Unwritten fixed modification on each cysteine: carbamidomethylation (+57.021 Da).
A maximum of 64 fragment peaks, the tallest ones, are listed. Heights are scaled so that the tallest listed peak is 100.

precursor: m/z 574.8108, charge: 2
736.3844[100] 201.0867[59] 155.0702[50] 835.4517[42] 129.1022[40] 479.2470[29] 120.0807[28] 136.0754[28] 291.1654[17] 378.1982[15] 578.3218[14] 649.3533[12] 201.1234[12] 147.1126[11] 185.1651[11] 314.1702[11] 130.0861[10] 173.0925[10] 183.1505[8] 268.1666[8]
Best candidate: EALVSAVTSGSK, secure
PTMs: none
Chemical formula: C48H85N13O19
Precursor error: -1.2 ppm
Bond coverage: 9 of 11
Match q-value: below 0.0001
Protein: Dihydroorotase, mitochondrial (LOC101249602, A0A3Q7F385)
Organism: Solanum lycopersicum
Measured neutral mass: 1147.607 Da
Peak labels:
mz,ion
129.1022,y1-H2O
130.0861,y1-NH3
147.1126,y1
173.0925,a2
201.0867,b2
201.1234,internal-VT
291.1654,y3
314.1702,b3
378.1982,y4
479.2470,y5
578.3218,y6
649.3533,y7
736.3844,y8
835.4517,y9

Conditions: Sample: Solanum lycopersicum. Sample details: strain: Micro-Tom; material: stamens from 10 mm floral buds. Digestion enzyme: trypsin. Data were collected on Q Exactive.